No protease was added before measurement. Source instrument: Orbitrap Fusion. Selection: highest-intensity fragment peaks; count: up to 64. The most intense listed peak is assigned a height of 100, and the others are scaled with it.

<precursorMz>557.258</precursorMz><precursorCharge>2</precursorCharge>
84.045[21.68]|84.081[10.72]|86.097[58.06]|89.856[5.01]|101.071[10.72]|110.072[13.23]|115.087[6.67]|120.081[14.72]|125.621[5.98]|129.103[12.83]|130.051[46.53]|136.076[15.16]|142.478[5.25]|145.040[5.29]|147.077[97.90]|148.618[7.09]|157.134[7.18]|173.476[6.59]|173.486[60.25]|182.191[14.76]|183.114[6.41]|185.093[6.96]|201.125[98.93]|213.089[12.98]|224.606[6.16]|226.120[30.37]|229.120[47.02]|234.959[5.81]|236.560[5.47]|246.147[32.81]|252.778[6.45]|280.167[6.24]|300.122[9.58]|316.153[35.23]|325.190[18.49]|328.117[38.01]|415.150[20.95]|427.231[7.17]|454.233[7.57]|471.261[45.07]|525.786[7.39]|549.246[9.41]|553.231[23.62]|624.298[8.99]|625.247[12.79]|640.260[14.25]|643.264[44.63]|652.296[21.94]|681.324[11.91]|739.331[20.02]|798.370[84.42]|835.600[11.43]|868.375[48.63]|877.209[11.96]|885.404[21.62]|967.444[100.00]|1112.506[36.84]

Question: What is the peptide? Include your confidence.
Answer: DLSPDDPQVQ
Match confidence: high, 99%

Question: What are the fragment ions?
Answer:
147.077 y1
246.147 y2
471.261 y4
798.370 y7
885.404 y8
229.120 b2
316.153 b3
643.264 b6
868.375 b8
967.444 b9
130.051 y1-NH3
454.233 y4-NH3
625.247 b6-H2O
201.125 a2
185.093 internal-SP
213.089 internal-PD
226.120 internal-PQ
300.122 internal-SPD
325.190 internal-PQV
328.117 internal-PDD
415.150 internal-SPDD
553.231 internal-PDDPQ
652.296 internal-PDDPQV
84.045 Q-NH3 immonium
86.097 L/I immonium
101.071 Q immonium

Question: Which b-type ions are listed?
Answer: b2, b3, b6, b8 and b9.